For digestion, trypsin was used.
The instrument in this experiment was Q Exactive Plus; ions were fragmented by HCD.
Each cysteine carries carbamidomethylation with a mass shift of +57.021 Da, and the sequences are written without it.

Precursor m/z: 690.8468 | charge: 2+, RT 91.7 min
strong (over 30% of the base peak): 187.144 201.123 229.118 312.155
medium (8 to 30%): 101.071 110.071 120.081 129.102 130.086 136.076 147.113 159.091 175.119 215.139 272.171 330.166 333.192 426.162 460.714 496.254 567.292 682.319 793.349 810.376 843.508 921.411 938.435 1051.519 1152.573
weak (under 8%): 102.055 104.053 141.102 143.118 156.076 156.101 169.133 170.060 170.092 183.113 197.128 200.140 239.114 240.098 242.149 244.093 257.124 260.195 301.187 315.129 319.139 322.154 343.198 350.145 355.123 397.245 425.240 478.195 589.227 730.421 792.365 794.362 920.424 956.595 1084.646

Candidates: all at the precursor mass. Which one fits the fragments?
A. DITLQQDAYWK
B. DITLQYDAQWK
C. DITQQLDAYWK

(A)

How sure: confident, 99%
Peak annotations: 201.12 = a_2 | 312.16 = b_3-H2O | 229.12 = b_2 | 187.14 = internal-IT-CO | 330.17 = b_3 | 333.19 = y_2 | 921.41 = y_7-NH3 | 938.44 = y_7 | 147.11 = y_1 | 129.10 = y_1-H2O | 1152.57 = y_9 | 810.38 = y_6 | 159.09 = immonium W | 136.08 = immonium Y | 567.29 = y_4 | 682.32 = y_5 | 101.07 = immonium Q | 215.14 = internal-IT | 1051.52 = y_8 | 496.25 = y_3 | 130.09 = y_1-NH3 | 793.35 = y_6-NH3 | 460.71 = y_7-H2O^2+ | 920.42 = y_7-H2O | 425.24 = b_4-H2O | 242.15 = internal-LQ | 197.13 = internal-IT-H2O | 257.12 = internal-QQ | 343.20 = internal-TLQ | 792.37 = y_6-H2O | 244.09 = internal-QD | 315.13 = internal-QDA | 478.20 = internal-QDAY